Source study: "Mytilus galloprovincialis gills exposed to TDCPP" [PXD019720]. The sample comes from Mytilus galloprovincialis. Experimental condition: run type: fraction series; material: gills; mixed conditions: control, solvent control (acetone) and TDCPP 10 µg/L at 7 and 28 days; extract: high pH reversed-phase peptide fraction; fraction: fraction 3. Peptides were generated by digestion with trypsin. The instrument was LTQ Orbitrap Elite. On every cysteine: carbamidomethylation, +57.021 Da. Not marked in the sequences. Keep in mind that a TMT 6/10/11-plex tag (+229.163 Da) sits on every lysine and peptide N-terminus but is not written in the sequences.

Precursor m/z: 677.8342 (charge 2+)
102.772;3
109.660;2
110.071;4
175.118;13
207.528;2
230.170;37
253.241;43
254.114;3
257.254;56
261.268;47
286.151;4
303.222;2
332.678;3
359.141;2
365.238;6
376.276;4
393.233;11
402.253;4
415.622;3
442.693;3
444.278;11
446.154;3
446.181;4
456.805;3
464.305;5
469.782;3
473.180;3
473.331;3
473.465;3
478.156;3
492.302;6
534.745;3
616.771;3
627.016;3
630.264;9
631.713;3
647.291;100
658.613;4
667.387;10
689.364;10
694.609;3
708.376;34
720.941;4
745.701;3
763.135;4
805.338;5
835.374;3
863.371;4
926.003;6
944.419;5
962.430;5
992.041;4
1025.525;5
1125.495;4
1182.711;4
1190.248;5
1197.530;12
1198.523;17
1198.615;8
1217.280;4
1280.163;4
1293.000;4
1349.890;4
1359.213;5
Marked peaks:
175.118  y1
230.170  cleaved tag
286.151  y2-NH3
365.238  a1
393.233  b1
446.181  y3-NH3
464.305  a2
473.180  PSCQ internal
492.302  b2
630.264  y5-NH3
647.291  y5
708.376  b4
863.371  y7
944.419  y8-H2O
962.430  y8
Matches: {"YVTDPSCQR": "probable, 95%"}
Calculated monoisotopic mass: 1353.6550 Da
Error: -0.8 ppm
Intensity explained: 41%
Bonds covered: 4 of 8
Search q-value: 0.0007
Order not shown by the fragments: T3-D4, P5-Q8